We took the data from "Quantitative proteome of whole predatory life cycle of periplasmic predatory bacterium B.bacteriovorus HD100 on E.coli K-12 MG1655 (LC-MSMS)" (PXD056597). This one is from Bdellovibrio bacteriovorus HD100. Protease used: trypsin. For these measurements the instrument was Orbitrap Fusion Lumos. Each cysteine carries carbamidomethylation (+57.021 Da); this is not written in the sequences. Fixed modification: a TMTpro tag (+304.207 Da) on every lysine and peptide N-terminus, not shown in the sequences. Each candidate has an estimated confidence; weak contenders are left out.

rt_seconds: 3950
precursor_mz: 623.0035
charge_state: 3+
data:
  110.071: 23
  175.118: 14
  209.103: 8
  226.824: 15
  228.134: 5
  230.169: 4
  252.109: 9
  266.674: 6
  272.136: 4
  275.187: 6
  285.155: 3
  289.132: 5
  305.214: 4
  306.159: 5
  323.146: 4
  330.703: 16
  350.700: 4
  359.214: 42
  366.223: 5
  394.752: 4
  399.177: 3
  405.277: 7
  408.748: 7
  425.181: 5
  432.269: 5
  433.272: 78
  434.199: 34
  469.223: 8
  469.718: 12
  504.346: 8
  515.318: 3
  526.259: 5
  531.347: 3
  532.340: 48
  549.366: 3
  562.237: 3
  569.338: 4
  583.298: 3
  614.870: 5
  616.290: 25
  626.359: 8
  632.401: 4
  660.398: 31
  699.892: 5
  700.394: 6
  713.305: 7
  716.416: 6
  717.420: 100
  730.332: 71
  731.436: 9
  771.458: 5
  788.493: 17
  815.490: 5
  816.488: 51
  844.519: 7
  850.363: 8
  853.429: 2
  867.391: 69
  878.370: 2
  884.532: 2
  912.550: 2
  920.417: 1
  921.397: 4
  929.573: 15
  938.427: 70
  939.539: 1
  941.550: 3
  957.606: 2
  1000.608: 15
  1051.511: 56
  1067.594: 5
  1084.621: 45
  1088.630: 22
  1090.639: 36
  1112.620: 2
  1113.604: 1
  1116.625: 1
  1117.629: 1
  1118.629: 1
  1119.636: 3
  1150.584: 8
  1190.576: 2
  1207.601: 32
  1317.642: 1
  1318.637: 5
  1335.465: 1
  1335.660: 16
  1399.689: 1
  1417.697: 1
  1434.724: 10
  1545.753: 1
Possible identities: {"QVQGVLAHNFYMR": 0.99}
Mods: only the fixed ones
Molecular formula: C78[13C]7H132N22[15N]2O21S
Explained intensity: 76%
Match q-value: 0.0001
Protein match: Xaa-Pro aminopeptidase (pepP, Q6MR92)
Position in protein: 211-223
Taxon: Bdellovibrio bacteriovorus
Measured neutral mass: 1865.989 Da
Order not fixed by the main ion series: none
Assigned peaks:
110.071  imm H
175.118  y1
209.103  int. AH
228.134  int. VQ
252.109  int. HN
285.155  int. VQG
289.132  y2-17
305.214  tag ion
306.159  y2
323.146  int. AHN
399.177  int. HNF
405.277  a1
425.181  int. NFY
433.272  b1
434.199  y6^2
469.223  y3
469.718  y7^2
504.346  a2
515.318  b2-17
526.259  y8^2
532.340  b2
562.237  int. HNFY
569.338  b8^2
616.290  y4
626.359  b9^2
632.401  a3
660.398  b3
699.892  b10^2
700.394  b4-17
713.305  y5-17
717.420  b4
730.332  y5
788.493  a5
816.488  b5
850.363  y6-17
867.391  y6
912.550  b6-17
921.397  y7-17
929.573  b6
938.427  y7
1000.608  b7
1051.511  y8
1150.584  y9
1190.576  y10-17
1207.601  y10
1318.637  y11-17
1335.660  y11
1417.697  y12-17
1434.724  y12
Likely interfering peptide: GIANALLNR/2 at m/z 623.38, with b5 731.436, b6 844.519, y8 884.532, b7 957.606